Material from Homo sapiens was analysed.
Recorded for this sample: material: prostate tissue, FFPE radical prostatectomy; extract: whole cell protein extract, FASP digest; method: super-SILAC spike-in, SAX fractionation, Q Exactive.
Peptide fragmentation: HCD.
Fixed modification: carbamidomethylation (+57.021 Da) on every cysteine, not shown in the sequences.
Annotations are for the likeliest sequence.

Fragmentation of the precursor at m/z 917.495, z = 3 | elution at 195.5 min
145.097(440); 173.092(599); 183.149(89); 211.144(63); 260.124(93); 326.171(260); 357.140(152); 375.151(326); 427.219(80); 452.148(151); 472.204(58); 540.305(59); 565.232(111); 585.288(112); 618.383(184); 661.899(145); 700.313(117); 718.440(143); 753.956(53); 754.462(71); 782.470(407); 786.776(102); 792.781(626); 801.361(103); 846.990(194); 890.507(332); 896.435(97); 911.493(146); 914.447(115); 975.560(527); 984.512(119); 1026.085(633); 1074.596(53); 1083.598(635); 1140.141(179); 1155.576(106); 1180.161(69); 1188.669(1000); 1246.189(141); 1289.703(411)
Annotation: y12++ at 618.383 | y13++ at 661.899 | y14++ at 718.440 | y15++ at 753.956 | y16++ at 782.470 | y17++ at 846.990 | y18++ at 890.507 | y20++ at 975.560 | y21++ at 1026.085 | y22++ at 1083.598 | y23++ at 1140.141 | y24++ at 1188.669 | y25++ at 1246.189 | y26++ at 1289.703 | b2 at 173.092 | b3 at 260.124 | b4 at 375.151 | b5 at 472.204 | b6 at 585.288 | b7 at 700.313 | b8 at 801.361 | b9 at 914.447 | y22-H2O++ at 1074.596 | y24-NH3++ at 1180.161 | b4-H2O at 357.140 | b9-H2O at 896.435 | a2 at 145.097 | precursor-H2O+++ at 911.493 | PL-CO internal at 183.149 | PL internal at 211.144 | DPL internal at 326.171 | PLDT internal at 427.219 | PLDTL internal at 540.305 | y15++ M+1 at 754.462
Best candidate: TASDPLDTLGSEGALSPGGVASLLRLPR
Match confidence: confident
Monoisotopic mass: 2749.4610 Da
Matched intensity: 87%
Observed mass: 2749.463 Da
Order not fixed by the main ion series: T1-A2, P17-R28